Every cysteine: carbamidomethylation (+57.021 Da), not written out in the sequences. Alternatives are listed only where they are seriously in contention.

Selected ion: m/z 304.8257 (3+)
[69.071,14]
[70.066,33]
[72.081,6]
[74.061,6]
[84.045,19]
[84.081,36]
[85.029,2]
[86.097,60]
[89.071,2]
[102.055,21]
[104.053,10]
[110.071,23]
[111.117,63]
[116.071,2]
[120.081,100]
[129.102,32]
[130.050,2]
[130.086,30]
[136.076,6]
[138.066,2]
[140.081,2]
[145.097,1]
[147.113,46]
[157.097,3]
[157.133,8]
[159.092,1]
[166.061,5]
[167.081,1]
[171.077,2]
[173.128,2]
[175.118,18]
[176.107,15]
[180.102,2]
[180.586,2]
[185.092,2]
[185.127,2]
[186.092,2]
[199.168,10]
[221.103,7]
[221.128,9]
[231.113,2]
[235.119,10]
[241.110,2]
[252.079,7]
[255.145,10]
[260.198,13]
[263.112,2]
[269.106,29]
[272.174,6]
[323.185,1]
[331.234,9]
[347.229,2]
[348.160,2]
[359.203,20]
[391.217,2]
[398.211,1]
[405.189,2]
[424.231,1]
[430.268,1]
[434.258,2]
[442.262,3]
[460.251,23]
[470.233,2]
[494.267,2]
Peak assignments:
  147.113 y1 +K
  74.061 y1^2
  260.198 y2 +L
  331.234 y3 +A
  391.217 y7^2
  269.106 b2 +MH
  129.102 y1-18
  130.086 y1-17
  442.262 y4-18
  241.110 a2
  70.066 immonium P
  84.045 immonium E-18
  84.081 immonium K-17
  86.097 immonium L/I
  102.055 immonium E
  104.053 immonium M
  110.071 immonium H
Proposed peptide: MHPSEALK (prob. 98%)
PTMs: none
Formula: C39H65N11O12S
Precursor error: +1.9 ppm
Intensity explained: 49%
Bonds covered: 5 of 7
From protein: TROVE2 (MEDL_36844, A0A8S3SZ51)
Protein positions: 415-422
Species: Mytilus edulis
Precursor neutral mass: 911.455 Da
Residues the ladder does not order: P3-E5

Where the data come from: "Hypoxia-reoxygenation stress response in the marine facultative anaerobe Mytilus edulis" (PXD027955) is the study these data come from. This one is from Mytilus edulis. Sample conditions: material: digestive gland mitochondria; extract: phosphoprotein enrichment; treatment: normoxic control. Enzyme used for proteolysis: trypsin. Instrument = Q Exactive.